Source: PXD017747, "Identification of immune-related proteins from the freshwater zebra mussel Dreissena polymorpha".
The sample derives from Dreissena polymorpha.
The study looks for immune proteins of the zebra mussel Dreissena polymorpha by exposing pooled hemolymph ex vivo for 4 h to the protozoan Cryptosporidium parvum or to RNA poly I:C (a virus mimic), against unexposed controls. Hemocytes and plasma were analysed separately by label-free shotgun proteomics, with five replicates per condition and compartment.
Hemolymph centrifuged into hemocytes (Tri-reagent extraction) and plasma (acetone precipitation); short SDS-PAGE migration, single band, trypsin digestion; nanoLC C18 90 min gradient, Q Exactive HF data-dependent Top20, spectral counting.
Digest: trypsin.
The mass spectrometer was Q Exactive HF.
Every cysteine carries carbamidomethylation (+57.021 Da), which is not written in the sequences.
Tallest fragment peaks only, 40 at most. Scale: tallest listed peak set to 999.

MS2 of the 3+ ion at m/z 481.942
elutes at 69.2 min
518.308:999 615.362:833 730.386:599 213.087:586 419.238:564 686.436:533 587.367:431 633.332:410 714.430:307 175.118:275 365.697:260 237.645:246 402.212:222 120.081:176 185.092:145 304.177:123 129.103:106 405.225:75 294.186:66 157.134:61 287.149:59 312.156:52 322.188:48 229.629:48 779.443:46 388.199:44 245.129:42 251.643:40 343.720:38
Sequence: FRTPLVPDVPFR (0.99)
Explained intensity: 92% | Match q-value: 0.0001 | Precursor neutral mass: 1442.804 Da
Ion assignments:
y4	518.308
b5	615.362
y6	730.386
internal PD	213.087
y3	419.238
a6	686.436
a5	587.367
y5	633.332
b6	714.430
y1	175.118
y6^2	365.697
y3-NH3	402.212
immonium F	120.081
internal PD-CO	185.092
b2	304.177
b3	405.225
b2-NH3	287.149
internal VPD	312.156
y2	322.188
b3-NH3	388.199
internal PF	245.129
b4^2	251.643